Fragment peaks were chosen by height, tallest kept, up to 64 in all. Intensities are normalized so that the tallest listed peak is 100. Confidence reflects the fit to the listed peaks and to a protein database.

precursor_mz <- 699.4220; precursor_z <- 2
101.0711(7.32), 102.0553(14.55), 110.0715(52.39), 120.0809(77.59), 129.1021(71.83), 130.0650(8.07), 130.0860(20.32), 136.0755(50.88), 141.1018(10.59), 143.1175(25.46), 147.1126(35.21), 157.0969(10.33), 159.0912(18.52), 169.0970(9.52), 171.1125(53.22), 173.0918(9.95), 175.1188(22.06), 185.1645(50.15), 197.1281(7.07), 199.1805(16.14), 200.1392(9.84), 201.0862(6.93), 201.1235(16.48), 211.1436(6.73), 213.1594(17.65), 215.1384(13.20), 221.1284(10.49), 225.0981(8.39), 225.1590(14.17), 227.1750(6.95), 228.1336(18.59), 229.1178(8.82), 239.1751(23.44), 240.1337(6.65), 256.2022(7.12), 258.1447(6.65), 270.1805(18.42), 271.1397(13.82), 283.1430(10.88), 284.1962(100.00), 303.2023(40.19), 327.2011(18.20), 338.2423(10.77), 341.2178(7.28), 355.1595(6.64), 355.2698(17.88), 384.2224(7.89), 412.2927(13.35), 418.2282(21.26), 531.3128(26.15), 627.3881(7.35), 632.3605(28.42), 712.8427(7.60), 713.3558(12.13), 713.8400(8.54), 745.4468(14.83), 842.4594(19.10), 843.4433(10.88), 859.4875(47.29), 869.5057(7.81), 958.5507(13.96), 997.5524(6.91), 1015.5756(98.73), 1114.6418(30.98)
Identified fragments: 284.1962 = b3, 1015.5756 = y10, 129.1021 = y1-H2O, 171.1125 = b2, 185.1645 = internal LV-CO, 859.4875 = y8, 303.2023 = y3, 147.1126 = y1, 1114.6418 = y11, 632.3605 = y6, 531.3128 = y5, 143.1175 = a2, 418.2282 = y4, 130.0860 = y1-NH3, 842.4594 = y8-NH3, 228.1336 = internal NL, 270.1805 = internal GLV, 327.2011 = internal VNL, 213.1594 = internal LV, 201.1235 = internal LD-CO, 745.4468 = y7, 958.5507 = y9, 271.1397 = internal GVN, 215.1384 = internal LT, 157.0969 = internal VG, 200.1392 = internal NL-CO, 229.1178 = internal LD, 384.2224 = internal GVNL, 256.2022 = a3, 197.1281 = internal LT-H2O
Peptide matches:
* LGLVGVNLTLDGVK [confident]
Elemental formula: C63H112N16O19; Theoretical neutral mass: 1396.8290 Da; Precursor error: +0.3 ppm; Cleavages seen: 11 of 13; Measured neutral mass: 1396.829 Da; Residues the ladder does not order: L1-G2, G12-V13

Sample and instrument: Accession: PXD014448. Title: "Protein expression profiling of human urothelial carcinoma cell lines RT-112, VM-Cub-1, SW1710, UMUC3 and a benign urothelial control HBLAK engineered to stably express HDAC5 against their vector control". Species: Homo sapiens. Recorded for this sample: strain: VM-CUB-1; material: cultured cells; genotype: HDAC5 overexpression (lentiviral); health: urothelial carcinoma; medium: DMEM GlutaMAX with 10% fetal calf serum. Cleavage enzyme: trypsin. MS/MS on Q Exactive, fragmentation by HCD.